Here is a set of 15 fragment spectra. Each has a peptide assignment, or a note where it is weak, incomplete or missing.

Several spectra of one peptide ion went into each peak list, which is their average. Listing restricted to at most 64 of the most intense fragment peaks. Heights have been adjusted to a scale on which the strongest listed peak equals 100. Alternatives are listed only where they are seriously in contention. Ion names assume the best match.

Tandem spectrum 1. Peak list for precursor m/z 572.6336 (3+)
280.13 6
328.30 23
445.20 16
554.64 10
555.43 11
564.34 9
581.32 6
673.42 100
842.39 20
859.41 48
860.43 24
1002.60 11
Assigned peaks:
- b4-NH3, 445.20
- y5, 673.42
- b8-NH3, 842.39
- b8, 859.41
- b8 isotope, 860.43
Possible sequences: {"QSVFEPGNIAQWIAR": "uncertain"}

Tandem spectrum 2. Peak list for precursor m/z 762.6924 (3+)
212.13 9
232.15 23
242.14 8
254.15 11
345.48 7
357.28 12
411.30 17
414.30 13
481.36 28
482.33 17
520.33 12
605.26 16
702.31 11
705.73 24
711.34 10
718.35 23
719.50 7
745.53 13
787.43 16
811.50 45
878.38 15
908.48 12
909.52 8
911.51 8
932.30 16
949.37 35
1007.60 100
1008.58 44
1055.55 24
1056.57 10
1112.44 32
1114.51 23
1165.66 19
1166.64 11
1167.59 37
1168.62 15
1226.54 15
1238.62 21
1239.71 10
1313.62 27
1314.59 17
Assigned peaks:
- a2, 232.15
- b2-H2O, 242.14
- y4, 481.36
- b5, 605.26
- b6, 718.35
- b6 isotope, 719.50
- y7, 811.50
- b7, 878.38
- b8-NH3, 932.30
- b8, 949.37
- y9, 1007.60
- y9 isotope, 1008.58
- y10, 1167.59
- y10 isotope, 1168.62
- y11, 1238.62
- y11 isotope, 1239.71
Possible sequences: {"C(+57.02)VAC(+57.02)NLC(+57.02)AVAC(+57.02)PVGC(+57.02)ISL(+6.02)QK": "probable"}
Theoretical neutral mass: 2285.0554 Da

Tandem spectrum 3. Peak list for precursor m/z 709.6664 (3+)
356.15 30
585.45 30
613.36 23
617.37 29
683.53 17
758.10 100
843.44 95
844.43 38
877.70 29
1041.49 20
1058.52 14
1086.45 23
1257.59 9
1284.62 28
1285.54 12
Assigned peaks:
- b3, 356.15
- b5, 613.36
- y5, 617.37
- y12-H2O++, 683.53
- y13++, 758.10
- y7, 843.44
- y7 isotope, 844.43
- y9, 1041.49
- a9, 1058.52
- b9, 1086.45
- b11, 1284.62
- b11 isotope, 1285.54
Possible sequences: {"Q(-17.03)MLQEMGREPTPEELAER": "probable"}
Theoretical neutral mass: 2125.9772 Da

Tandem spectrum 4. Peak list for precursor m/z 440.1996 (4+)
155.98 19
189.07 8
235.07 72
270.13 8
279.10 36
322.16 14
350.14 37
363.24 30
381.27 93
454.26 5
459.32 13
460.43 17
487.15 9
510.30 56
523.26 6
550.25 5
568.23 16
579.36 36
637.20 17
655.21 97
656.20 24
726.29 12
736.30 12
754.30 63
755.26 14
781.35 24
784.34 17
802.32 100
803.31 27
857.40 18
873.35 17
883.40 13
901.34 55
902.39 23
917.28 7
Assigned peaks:
- b2, 235.07
- a3, 322.16
- b3, 350.14
- y3-H2O, 363.24
- y3, 381.27
- b4, 487.15
- y5, 579.36
- b6-H2O, 655.21
- b6-H2O isotope, 656.20
- b7-H2O, 784.34
- b7, 802.32
- b7 isotope, 803.31
- y7, 857.40
- b8-H2O, 883.40
- b8, 901.34
- b8 isotope, 902.39
Possible sequences: {"FSDHGEEVYDTPPHK": "secure"}
Theoretical neutral mass: 1756.7693 Da

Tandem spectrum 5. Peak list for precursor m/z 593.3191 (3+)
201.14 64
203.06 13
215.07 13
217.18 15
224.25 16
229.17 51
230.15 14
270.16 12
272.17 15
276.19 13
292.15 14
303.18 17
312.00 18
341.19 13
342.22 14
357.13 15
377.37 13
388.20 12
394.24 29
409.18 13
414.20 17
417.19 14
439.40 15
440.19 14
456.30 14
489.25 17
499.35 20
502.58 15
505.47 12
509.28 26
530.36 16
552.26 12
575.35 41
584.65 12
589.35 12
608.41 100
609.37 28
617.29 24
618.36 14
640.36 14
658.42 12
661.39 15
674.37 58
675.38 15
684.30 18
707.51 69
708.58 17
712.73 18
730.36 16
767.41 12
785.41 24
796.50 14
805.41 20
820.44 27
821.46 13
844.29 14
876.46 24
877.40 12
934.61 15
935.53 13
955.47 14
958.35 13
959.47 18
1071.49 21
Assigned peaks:
- a2, 201.14
- b2, 229.17
- b3, 342.22
- y4, 394.24
- b4, 456.30
- y5, 509.28
- y6, 608.41
- y6 isotope, 609.37
- b6-H2O, 640.36
- b6, 658.42
- y7, 707.51
- y7 isotope, 708.58
- y8, 820.44
- y8 isotope, 821.46
- b7, 844.29
- y9, 934.61
- b8, 958.35
- b9, 1071.49
Possible sequences: {"DLINDSWNLVVDGL(+6.02)AK": "secure"}
Theoretical neutral mass: 1776.9353 Da

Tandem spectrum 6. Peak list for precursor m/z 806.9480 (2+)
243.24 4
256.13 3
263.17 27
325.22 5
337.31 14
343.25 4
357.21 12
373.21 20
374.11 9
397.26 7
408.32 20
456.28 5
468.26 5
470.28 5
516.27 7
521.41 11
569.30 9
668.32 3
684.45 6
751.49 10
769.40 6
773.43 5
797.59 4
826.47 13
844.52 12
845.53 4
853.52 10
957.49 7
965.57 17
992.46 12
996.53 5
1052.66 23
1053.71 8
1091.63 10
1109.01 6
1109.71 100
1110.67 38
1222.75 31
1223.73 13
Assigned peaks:
- y2-NH3, 243.24
- b2, 263.17
- b3-H2O, 373.21
- y5, 521.41
- y7, 751.49
- b8-H2O, 844.52
- y9, 965.57
- y10, 1052.66
- y10 isotope, 1053.71
- y11-H2O, 1091.63
- y11, 1109.71
- y11 isotope, 1110.67
- y12, 1222.75
- y12 isotope, 1223.73
Possible sequences: {"FN(+0.98)QIGSLTETL(+6.02)AAIK": "secure"}
Theoretical neutral mass: 1611.8815 Da

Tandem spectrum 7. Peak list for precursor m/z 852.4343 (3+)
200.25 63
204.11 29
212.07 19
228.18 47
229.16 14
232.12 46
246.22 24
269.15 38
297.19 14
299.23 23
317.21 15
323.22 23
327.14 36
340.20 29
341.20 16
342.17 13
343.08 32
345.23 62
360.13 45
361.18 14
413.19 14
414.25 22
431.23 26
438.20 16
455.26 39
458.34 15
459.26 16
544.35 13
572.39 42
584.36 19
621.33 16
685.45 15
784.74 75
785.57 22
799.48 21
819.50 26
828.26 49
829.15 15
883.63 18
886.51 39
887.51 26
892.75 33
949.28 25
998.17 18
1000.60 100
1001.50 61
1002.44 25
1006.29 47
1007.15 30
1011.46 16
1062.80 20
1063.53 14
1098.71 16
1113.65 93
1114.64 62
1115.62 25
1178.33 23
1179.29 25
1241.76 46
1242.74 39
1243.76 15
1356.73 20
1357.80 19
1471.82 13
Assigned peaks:
- b2, 200.25
- y2-H2O, 228.18
- y2, 246.22
- y3-H2O, 327.14
- b3-NH3 or y6++, 343.08
- y3, 345.23
- b3, 360.13
- b3 isotope, 361.18
- b4-H2O, 413.19
- b4, 431.23
- y4, 458.34
- b5, 544.35
- y5, 572.39
- y11++, 621.33
- y6, 685.45
- y14++, 784.74
- y7, 799.48
- y15-H2O++, 819.50
- y15++, 828.26
- y8, 886.51
- y8 isotope, 887.51
- y16++, 892.75
- y9, 1000.60
- y9 isotope, 1001.50
- y18++, 1006.29
- y19++, 1063.53
- y20++, 1098.71
- y10, 1113.65
- y10 isotope, 1114.64
- y11, 1241.76
- y12, 1356.73
- y12 isotope, 1357.80
- y13, 1471.82
Possible sequences: {"AQC(+57.02)AINIESPN(+0.98)DKLNSNLNLVAR": "favoured", "AQC(+57.02)AINIESPNDKLN(+0.98)SNLNLVAR": "outside chance", "AQC(+57.02)AIN(+0.98)IESPNDKLNSNLNLVAR": "outside chance"}
Same sequence; the site is what is uncertain.

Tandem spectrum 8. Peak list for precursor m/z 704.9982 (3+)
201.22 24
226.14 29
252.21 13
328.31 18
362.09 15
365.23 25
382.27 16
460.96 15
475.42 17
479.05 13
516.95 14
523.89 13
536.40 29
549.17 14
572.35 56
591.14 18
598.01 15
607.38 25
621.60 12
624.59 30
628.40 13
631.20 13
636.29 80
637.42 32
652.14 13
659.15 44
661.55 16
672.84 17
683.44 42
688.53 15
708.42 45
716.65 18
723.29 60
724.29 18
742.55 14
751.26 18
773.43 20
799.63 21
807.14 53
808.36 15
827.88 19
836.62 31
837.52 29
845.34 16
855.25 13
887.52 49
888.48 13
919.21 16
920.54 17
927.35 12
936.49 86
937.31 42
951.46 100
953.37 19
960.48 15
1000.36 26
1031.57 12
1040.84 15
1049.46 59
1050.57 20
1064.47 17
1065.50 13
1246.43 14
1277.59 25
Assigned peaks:
- b2, 252.21
- b3, 365.23
- b5, 536.40
- y5, 636.29
- y5 isotope, 637.42
- b7, 708.42
- y6, 723.29
- y6 isotope, 724.29
- y7, 836.62
- b9, 936.49
- b9 isotope, 937.31
- y8, 951.46
- y18++, 1000.36
- b10-H2O, 1031.57
- b10, 1049.46
- b10 isotope, 1050.57
- y9, 1064.47
- y9 isotope, 1065.50
- b12, 1277.59
Possible sequences: {"NHLNGN(+0.98)GVEIIDISPM(+15.99)GC(+57.02)R": "favoured", "NHLN(+0.98)GNGVEIIDISPM(+15.99)GC(+57.02)R": "outside chance"}
Same sequence; the site is what is uncertain.

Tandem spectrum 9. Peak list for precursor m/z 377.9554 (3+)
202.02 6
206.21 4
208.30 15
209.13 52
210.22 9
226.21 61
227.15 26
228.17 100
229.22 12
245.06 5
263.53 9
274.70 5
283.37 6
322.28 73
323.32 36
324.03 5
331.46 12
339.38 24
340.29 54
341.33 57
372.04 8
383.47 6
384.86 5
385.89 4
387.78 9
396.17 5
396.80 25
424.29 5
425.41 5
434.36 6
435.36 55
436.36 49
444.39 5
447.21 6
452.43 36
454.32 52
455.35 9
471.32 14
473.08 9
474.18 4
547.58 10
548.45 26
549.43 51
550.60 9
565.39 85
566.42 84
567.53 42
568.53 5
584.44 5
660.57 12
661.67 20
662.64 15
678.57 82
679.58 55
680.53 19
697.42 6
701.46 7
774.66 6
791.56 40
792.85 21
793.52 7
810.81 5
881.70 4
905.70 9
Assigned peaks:
- b3-H2O, 322.28
- b6-H2O++ or y6-H2O++, 331.46
- b3 or b6++, 340.29
- a4, 425.41
- y4-H2O or b4-H2O, 435.36
- b5-H2O, 548.45
- y8, 905.70
Possible sequences: {"LLIIILPVL(+6.02)L(+6.02)": "probable"}
Theoretical neutral mass: 1130.8445 Da

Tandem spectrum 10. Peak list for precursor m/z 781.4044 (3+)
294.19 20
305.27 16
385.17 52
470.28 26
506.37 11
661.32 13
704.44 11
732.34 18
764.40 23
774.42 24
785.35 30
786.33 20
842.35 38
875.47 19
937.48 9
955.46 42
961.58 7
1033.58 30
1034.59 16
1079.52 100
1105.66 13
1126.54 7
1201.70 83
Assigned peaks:
- y3, 305.27
- y8, 774.42
- b14++, 785.35
- b7, 842.35
- y9, 875.47
- b8-H2O, 937.48
- b8, 955.46
- y11, 1033.58
- y11 isotope, 1034.59
- y13, 1201.70
Possible sequences: {"LDNQQENIWPAGTTATVVVTGK": "probable"}
Theoretical neutral mass: 2341.1914 Da

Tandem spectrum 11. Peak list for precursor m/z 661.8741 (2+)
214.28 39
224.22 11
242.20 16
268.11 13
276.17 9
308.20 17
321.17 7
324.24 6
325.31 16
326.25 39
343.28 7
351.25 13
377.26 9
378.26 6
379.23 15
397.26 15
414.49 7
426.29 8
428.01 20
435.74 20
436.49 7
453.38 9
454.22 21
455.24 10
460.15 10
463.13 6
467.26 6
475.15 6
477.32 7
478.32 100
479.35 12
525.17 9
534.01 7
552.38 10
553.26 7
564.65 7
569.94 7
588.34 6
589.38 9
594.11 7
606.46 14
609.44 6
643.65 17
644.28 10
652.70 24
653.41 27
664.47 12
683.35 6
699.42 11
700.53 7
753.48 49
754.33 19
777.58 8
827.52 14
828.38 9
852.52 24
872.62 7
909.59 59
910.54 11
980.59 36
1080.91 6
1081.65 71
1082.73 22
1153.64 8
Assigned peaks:
- a2, 214.28
- b2-H2O, 224.22
- b2, 242.20
- b3-H2O, 325.31
- b3-NH3, 326.25
- b3, 343.28
- y6++, 377.26
- b4-NH3, 397.26
- b5-H2O, 453.38
- b5-NH3, 454.22
- y4, 478.32
- y4 isotope, 479.35
- b6-H2O, 552.38
- y5-H2O, 588.34
- y5-NH3, 589.38
- y5, 606.46
- b7-H2O, 699.42
- y6, 753.48
- y6 isotope, 754.33
- b8-H2O, 827.52
- b8-H2O isotope, 828.38
- y7, 852.52
- y8, 909.59
- y8 isotope, 910.54
- y9, 980.59
- y10, 1081.65
- y10 isotope, 1082.73
Possible sequences: {"QLTAGVFQPL(+6.02)DK": "secure"}
Theoretical neutral mass: 1321.7337 Da

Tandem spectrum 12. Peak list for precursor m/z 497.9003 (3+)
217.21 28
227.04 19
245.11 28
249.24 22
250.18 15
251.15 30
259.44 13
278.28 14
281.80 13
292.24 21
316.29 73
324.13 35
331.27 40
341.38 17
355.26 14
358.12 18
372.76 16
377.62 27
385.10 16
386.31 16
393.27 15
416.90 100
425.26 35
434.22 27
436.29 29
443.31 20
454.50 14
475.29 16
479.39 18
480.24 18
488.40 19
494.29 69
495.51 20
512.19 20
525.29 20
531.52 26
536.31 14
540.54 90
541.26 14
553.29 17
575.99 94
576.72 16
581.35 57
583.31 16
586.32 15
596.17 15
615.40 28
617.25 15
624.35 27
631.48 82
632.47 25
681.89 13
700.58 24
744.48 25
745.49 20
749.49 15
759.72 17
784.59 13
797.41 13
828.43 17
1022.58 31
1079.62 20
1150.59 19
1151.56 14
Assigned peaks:
- a2, 217.21
- b2, 245.11
- y5++, 316.29
- b3-H2O, 324.13
- y3, 331.27
- y6++, 372.76
- y11+++, 416.90
- y7++, 454.50
- y4, 494.29
- y9++, 540.54
- y10++, 575.99
- b10++, 581.35
- y11++, 624.35
- y5, 631.48
- y5 isotope, 632.47
- y12++, 681.89
- y6, 744.48
- y8, 1022.58
- y9, 1079.62
- y10, 1150.59
- y10 isotope, 1151.56
Possible sequences: {"EDPAGN(+0.98)YIHYGVR": "secure"}
Theoretical neutral mass: 1490.6790 Da

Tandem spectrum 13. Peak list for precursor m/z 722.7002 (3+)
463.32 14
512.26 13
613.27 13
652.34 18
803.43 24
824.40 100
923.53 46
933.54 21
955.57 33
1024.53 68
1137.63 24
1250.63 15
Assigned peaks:
- b12-H2O++, 613.27
- y5, 652.34
- b8, 803.43
- y7, 824.40
- y8, 923.53
- y9, 1024.53
- y10, 1137.63
- y11, 1250.63
Possible sequences: {"DMGTGQNVLLITVDGLNYSR": "probable"}
Theoretical neutral mass: 2165.0787 Da

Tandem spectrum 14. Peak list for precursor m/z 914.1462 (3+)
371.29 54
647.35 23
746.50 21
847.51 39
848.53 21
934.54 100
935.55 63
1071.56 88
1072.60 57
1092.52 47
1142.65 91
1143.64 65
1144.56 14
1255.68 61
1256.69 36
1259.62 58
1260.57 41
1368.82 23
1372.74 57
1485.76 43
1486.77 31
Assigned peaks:
- y3, 371.29
- y5, 647.35
- y6, 746.50
- y7, 847.51
- y7 isotope, 848.53
- y8, 934.54
- y8 isotope, 935.55
- y9, 1071.56
- y9 isotope, 1072.60
- y10, 1142.65
- y10 isotope, 1143.64
- y11, 1255.68
- y11 isotope, 1256.69
- b12, 1259.62
- b12 isotope, 1260.57
- y12, 1368.82
- b13, 1372.74
- b14, 1485.76
- b14 isotope, 1486.77
Possible sequences: {"Q(-17.03)AQVVMHDQAPALIIAHSTVFEPVR": "probable"}
Theoretical neutral mass: 2739.4167 Da

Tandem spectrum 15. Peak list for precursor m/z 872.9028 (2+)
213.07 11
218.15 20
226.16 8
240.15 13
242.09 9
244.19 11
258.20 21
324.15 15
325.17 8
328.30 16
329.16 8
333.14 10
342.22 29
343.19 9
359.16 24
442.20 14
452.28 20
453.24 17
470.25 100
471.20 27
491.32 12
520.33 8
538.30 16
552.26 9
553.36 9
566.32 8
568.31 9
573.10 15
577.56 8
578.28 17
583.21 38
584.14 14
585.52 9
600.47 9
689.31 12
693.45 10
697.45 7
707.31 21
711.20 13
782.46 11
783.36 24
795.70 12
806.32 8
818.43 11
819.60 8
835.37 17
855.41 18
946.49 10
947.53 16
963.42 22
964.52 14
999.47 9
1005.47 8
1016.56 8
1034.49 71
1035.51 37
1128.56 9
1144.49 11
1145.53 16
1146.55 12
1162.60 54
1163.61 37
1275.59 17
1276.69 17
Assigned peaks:
- b2, 213.07
- y2, 218.15
- b3-H2O, 324.15
- y3, 333.14
- b3, 342.22
- a4, 442.20
- b4, 470.25
- b4 isotope, 471.20
- y5, 491.32
- b5-NH3, 566.32
- y6, 578.28
- b5, 583.21
- b5 isotope, 584.14
- y7-H2O, 689.31
- y13-H2O++ or b6-H2O, 693.45
- y7, 707.31
- b6, 711.20
- b7, 782.46
- y8, 835.37
- y9, 963.42
- y9 isotope, 964.52
- y10-H2O, 1016.56
- y10, 1034.49
- y10 isotope, 1035.51
- y11-H2O, 1144.49
- y11-NH3, 1145.53
- y11-NH3 isotope, 1146.55
- y11, 1162.60
- y11 isotope, 1163.61
- y12, 1275.59
- y12 isotope, 1276.69
Possible sequences: {"Q(-17.03)TEQLQAQQESSADKA": "secure"}
Theoretical neutral mass: 1743.7911 Da

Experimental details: The specimen is from Escherichia coli. Ion dissociation was performed by HCD. Fragments were measured at unit resolution, so match them within 0.5 m/z.